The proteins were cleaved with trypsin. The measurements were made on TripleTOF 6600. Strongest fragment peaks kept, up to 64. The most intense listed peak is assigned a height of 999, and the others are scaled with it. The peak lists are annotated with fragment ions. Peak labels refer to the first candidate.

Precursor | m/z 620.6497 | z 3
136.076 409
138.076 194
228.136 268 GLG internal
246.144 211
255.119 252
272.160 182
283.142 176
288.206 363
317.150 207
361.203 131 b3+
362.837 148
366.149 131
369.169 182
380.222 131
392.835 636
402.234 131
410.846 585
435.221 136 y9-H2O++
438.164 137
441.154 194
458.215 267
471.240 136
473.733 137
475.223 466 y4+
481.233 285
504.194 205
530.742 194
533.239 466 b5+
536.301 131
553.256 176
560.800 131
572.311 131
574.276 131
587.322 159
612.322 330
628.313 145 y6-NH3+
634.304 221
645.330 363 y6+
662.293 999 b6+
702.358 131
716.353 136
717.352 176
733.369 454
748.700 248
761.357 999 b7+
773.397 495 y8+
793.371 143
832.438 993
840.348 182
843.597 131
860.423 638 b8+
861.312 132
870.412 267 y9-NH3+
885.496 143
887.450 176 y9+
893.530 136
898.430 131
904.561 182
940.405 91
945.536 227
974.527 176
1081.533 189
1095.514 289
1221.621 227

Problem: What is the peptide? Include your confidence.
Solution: {"FGRGDEVVLNGAGLGENR": "99%"}

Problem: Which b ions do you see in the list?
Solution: b3, b5, b6, b7 and b8.

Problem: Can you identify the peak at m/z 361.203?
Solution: At m/z 361.203: b3+, corresponding to the first 3 residues (FGR), charge 1+.

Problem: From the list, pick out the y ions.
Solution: y4, y6, y8 and y9.

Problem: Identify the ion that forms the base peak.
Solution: The annotation at m/z 662.293 is b6+, which stands for the first 6 residues (FGRGDE), charge 1+.